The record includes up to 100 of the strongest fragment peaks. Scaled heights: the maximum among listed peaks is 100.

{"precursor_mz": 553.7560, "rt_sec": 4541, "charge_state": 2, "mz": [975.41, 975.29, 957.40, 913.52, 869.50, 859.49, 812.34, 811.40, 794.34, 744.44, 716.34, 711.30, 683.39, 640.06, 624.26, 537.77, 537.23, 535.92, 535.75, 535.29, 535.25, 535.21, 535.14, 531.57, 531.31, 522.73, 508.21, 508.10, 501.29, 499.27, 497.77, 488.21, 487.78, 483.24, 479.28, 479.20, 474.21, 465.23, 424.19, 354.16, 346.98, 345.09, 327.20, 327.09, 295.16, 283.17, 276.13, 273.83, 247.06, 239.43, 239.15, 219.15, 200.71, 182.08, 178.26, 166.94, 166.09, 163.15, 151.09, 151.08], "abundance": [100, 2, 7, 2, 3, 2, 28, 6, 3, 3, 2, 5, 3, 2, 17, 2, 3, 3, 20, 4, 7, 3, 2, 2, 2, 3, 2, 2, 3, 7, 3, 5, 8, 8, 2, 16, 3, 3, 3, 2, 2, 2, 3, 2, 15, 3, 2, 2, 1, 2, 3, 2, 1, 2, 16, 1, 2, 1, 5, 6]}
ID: YPSEFSTYL
Assignment confidence: 98%
Modified residues: none | Molecular formula: C53H71N9O17 | Calculated monoisotopic mass: 1105.4968 Da | Error: +0.6 ppm | Protein match: Casein kinase I isoform epsilon (CSNK1E, P49674) | Protein positions: 244-252 | Protein's organism: Homo sapiens
Labelled peaks:
y2: 295.16
y4-H2O: 465.23
y4: 483.24
b5: 624.26
b6: 711.30
b7-H2O: 794.34
b7: 812.34
b8-H2O: 957.40
b8: 975.41

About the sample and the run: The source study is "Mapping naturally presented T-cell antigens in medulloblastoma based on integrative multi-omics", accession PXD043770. Derived from Homo sapiens. Measurement was carried out with no protease digestion. Fragmentation was carried out by CID, with Orbitrap Fusion Lumos as the instrument.